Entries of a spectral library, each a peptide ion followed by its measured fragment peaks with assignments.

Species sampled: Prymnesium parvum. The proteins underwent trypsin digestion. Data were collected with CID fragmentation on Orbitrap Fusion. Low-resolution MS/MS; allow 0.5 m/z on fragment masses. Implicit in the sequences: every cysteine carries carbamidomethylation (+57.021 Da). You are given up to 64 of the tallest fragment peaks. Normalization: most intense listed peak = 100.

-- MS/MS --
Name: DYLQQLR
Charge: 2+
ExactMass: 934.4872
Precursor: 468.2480
| ProductMz | I | assignment |
| :-: | :-: | :-: |
| 136.09 | 2 |  |
| 175.17 | 18 | y1 |
| 185.09 | 2 |  |
| 186.03 | 2 |  |
| 233.07 | 2 |  |
| 242.20 | 6 |  |
| 251.14 | 69 | a2 |
| 272.17 | 21 |  |
| 273.17 | 4 |  |
| 276.17 | 5 |  |
| 278.57 | 2 |  |
| 279.13 | 66 | b2 |
| 288.27 | 22 | y2 |
| 305.28 | 3 |  |
| 315.11 | 2 |  |
| 329.28 | 20 | y5^2 |
| 346.21 | 3 |  |
| 347.13 | 3 |  |
| 374.21 | 9 | b3-H2O |
| 375.37 | 2 | b3-H2O+i |
| 389.04 | 2 |  |
| 392.20 | 52 | b3 |
| 410.70 | 3 |  |
| 416.28 | 44 | y3 |
| 417.90 | 2 |  |
| 418.33 | 3 |  |
| 424.18 | 2 |  |
| 438.36 | 2 |  |
| 449.90 | 4 |  |
| 450.33 | 2 |  |
| 450.71 | 4 |  |
| 451.23 | 2 |  |
| 458.13 | 2 |  |
| 459.15 | 35 | parent-H2O^2 |
| 459.81 | 8 |  |
| 461.82 | 4 |  |
| 462.24 | 5 |  |
| 502.32 | 2 |  |
| 520.27 | 11 | b4 |
| 527.29 | 3 | y4-NH3 |
| 535.34 | 3 |  |
| 544.35 | 87 | y4 |
| 545.08 | 2 |  |
| 557.18 | 2 |  |
| 561.90 | 5 |  |
| 563.82 | 4 |  |
| 565.24 | 6 |  |
| 565.88 | 20 |  |
| 588.32 | 4 |  |
| 588.83 | 3 |  |
| 601.35 | 2 |  |
| 602.31 | 2 |  |
| 608.55 | 7 |  |
| 609.21 | 3 |  |
| 640.37 | 3 | y5-NH3 |
| 644.72 | 3 |  |
| 648.27 | 11 | b5 |
| 654.92 | 2 |  |
| 657.45 | 100 | y5 |
| 658.28 | 2 | y5+i |
| 743.32 | 2 |  |
| 750.38 | 2 |  |
| 761.42 | 15 | b6 |
| 830.37 | 2 |  |
P(correct): 99%